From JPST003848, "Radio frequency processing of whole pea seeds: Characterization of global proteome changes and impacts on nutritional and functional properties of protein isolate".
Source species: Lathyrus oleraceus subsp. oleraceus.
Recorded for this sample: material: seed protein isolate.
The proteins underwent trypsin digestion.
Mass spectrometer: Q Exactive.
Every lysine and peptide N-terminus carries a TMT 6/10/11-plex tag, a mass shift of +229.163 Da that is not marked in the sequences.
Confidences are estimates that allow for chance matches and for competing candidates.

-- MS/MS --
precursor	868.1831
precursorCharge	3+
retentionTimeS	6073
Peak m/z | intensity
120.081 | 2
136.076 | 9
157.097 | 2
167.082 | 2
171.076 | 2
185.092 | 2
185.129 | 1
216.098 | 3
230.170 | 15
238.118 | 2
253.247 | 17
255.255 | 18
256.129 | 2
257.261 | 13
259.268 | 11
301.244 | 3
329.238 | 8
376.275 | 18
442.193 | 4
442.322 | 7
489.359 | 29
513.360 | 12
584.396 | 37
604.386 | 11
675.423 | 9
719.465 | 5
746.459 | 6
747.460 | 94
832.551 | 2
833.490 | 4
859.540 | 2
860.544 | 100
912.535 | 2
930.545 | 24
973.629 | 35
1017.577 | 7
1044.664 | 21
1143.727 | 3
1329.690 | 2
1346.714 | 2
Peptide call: VIAAYLLAVLGGNTSPSAADIK
Chance of being right: 0.99
Modified residues: only the fixed ones
Error: +4.9 ppm
From protein: Uncharacterized protein (KIW84_057178, A0A9D5AMG1)
Position in protein: 3-24
Annotated peaks:
Imm-Y: 136.076
internal-SP-CO: 157.097
internal-SP-H2O: 167.082
internal-SP: 185.092
internal-IA: 185.129
internal-NT: 216.098
tag ion: 230.170
internal-PSA-H2O: 238.118
internal-PSA: 256.129
a1: 301.244
b1: 329.238
y1: 376.275
internal-PSAAD: 442.193
b2: 442.322
y2: 489.359
b3: 513.360
b4: 584.396
y3: 604.386
y4: 675.423
a5: 719.465
y5: 746.459
b5: 747.460
a6: 832.551
y6: 833.490
b6: 860.544
y7-H2O: 912.535
y7: 930.545
b7: 973.629
y8: 1017.577
b8: 1044.664
b9: 1143.727
y12-NH3: 1329.690
y12: 1346.714